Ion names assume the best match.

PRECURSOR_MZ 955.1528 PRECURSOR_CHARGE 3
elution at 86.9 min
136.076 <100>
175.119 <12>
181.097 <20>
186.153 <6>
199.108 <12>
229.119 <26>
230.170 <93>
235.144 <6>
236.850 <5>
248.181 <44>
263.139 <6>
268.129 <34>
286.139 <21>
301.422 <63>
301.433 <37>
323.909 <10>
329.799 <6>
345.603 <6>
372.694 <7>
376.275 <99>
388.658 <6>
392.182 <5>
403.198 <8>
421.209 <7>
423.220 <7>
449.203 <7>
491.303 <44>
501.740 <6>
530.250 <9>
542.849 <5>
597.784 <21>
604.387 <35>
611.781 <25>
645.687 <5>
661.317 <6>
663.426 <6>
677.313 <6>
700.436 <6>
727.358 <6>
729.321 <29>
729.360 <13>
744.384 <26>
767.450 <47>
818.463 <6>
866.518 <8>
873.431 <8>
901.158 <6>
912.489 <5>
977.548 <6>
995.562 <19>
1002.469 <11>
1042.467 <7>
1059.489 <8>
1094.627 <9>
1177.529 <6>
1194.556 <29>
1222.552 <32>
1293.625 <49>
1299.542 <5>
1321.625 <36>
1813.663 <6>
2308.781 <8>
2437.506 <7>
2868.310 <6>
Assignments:
y1 +K[TMT6plex]	376.275
y2 +D	491.303
y3 +L	604.387
y4 +Y	767.450
y5 +V	866.518
y6 +E	995.562
y7 +V	1094.627
b4	744.384
b4(2+)	372.694
b5 +E	873.431
b6 +E	1002.469
b6(2+)	501.740
b7 +G	1059.489
b7(2+)	530.250
b8 +Y	1222.552
b8(2+)	611.781
b9 +V	1321.625
b9(2+)	661.317
y6-H2O	977.548
b4-NH3	727.358
b7-NH3	1042.467
a8	1194.556
a9	1293.625
internal PT-H2O	181.097
internal PT	199.108
internal VE	229.119
internal YV-CO	235.144
internal YV	263.139
internal PTS-H2O	268.129
internal PTS	286.139
internal YVE	392.182
internal EGYV	449.203
internal PTSYVE	677.313
imm. Y	136.076
intact tag	230.170
Rank 1: [TMT6plex]-RNEDEEGYVPTSYVEVYLDK[TMT6plex]
Certainty: near certain, 99%
Not ruled out: none in contention
Modified residues: a TMT 6/10/11-plex tag on the N-terminus and a TMT 6/10/11-plex tag on K20 | Backbone bonds with an ion: 13 of 19 | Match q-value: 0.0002 | Protein match: Formin-binding protein 1 (Fnbp1, Q80TY0) | Organism: Mus musculus | Order not shown by the fragments: R1-D4, P10-Y13

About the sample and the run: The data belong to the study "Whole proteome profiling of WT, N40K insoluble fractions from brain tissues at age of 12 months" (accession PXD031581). The sample analysed here came from Mus musculus. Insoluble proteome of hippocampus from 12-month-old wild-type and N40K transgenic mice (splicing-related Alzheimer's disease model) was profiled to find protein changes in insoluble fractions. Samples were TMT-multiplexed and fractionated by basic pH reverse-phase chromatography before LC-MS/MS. Sample details: run type: fraction series; material: hippocampus; time: 12 months of age; extract: RIPA-insoluble fraction (8 M urea, 2% SDS); tmt mix: wild type and N40K transgenic; fraction: 33. The peptides result from digestion with trypsin. Spectra were recorded on Q Exactive HF using HCD fragmentation.